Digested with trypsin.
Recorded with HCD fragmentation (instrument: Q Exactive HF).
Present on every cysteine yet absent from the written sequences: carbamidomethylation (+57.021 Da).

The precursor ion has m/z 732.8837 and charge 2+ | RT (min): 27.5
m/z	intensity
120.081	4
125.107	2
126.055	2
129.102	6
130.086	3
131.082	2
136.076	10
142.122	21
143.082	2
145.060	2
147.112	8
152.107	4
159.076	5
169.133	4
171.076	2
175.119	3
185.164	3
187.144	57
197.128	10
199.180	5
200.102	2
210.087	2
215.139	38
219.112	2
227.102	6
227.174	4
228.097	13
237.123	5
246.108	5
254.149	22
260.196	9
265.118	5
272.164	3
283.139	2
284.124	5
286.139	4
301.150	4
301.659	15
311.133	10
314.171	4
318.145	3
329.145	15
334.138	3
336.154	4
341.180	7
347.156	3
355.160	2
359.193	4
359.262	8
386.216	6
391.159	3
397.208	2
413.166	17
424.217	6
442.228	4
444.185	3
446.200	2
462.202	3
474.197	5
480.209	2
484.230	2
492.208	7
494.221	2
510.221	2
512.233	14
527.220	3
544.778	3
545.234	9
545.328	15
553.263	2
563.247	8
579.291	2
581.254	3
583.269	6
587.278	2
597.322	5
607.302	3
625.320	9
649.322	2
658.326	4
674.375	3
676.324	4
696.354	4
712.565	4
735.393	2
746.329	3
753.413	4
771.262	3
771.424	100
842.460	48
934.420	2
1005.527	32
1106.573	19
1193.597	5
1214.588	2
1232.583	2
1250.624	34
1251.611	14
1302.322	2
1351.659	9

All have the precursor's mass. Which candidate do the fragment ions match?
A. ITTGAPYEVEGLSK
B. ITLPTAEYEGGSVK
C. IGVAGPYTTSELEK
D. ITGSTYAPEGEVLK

D, i.e. ITGSTYAPEGEVLK. Looking at matched b and y ions, we get 4 for A, 4 for B, 2 for C and 16 for D.

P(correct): 99%
Peak annotations:
| m/z | ion |
|---|---|
| 129.102 | y1-H2O |
| 130.086 | y1-NH3 |
| 131.082 | internal TG-CO |
| 136.076 | immonium Y |
| 145.060 | internal GS |
| 147.112 | y1 |
| 159.076 | internal TG |
| 187.144 | a2 |
| 197.128 | b2-H2O |
| 215.139 | b2 |
| 227.102 | internal PE |
| 228.097 | internal TGS-H2O |
| 237.123 | internal TY-CO |
| 246.108 | internal TGS |
| 254.149 | b3-H2O |
| 260.196 | y2 |
| 265.118 | internal TY |
| 272.164 | b3 |
| 284.124 | internal PEG |
| 286.139 | internal GEV |
| 318.145 | internal TYA-H2O |
| 336.154 | internal TYA |
| 341.180 | b4-H2O |
| 347.156 | internal TGST |
| 355.160 | internal APEG |
| 359.193 | b4 |
| 359.262 | y3 |
| 386.216 | y7^2+ |
| 413.166 | internal PEGE |
| 442.228 | b5-H2O |
| 512.233 | internal PEGEV |
| 544.778 | y10-H2O^2+ |
| 545.328 | y5 |
| 625.320 | internal PEGEVL |
| 674.375 | y6 |
| 676.324 | b7-H2O |
| 753.413 | y7-H2O |
| 771.424 | y7 |
| 842.460 | y8 |
| 1005.527 | y9 |
| 1106.573 | y10 |
| 1193.597 | y11 |
| 1250.624 | y12 |
| 1351.659 | y13 |